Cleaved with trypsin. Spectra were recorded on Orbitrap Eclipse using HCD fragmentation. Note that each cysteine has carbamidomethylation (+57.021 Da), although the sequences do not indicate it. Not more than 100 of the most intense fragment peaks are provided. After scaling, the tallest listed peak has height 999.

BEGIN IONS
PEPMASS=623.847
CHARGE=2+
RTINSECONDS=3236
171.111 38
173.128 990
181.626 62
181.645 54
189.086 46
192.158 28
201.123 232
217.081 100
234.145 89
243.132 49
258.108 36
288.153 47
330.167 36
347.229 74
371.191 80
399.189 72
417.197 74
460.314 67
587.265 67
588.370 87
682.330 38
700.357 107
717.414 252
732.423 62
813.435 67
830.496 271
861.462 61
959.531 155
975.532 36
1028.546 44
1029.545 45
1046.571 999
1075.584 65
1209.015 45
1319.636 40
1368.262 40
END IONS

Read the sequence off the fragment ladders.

Taking the precursor at m/z 623.847 with its charge of 2+, we get a neutral mass of 1245.679 Da.

In the y series, reading runs from the C-terminus and begins at water plus a proton (19.018):
y2 234.145: +215.127 = possibly K + S (order not shown)
y3 347.229: +113.084 = L/I
y4 460.314: +113.085 = L/I
y5 588.370: +128.056 = Q
y6 717.414: +129.044 = E
y7 830.496: +113.082 = L/I
y8 959.531: +129.035 = E
y9 1046.571: +87.040 = S
End of the y ladder to MH+: 200.12 = possibly L/I + S, or T + V (order not shown)

b ions, from the N-terminus, starting at a proton (1.007):
b2 201.123: +200.116 = possibly L/I + S, or T + V (order not shown)
b3 288.153: +87.030 = S
b4 417.197: +129.044 = E

That gives <200.116>SELEQLL<215.127>; these steps do not settle the rest. L is written for L/I.

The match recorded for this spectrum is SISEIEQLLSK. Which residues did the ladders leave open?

200.116 Da is SI, whose residues add up to 200.116.
215.127 Da is SK, whose residues add up to 215.127.
The whole peptide comes to 1245.682 Da, against 1245.679 measured.

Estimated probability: 0.99
What each peak is: 1046.571 [y9], 173.128 [a2], 830.496 [y7], 717.414 [y6], 201.123 [b2], 959.531 [y8], 217.081 [internal SE], 234.145 [y2], 588.370 [y5], 371.191 [internal IEQ], 417.197 [b4], 347.229 [y3], 399.189 [b4-H2O], 460.314 [y4], 243.132 [internal EI], 288.153 [b3], 189.086 [internal SE-CO], 1029.545 [y9-NH3], 330.167 [internal ISE], 258.108 [internal EQ]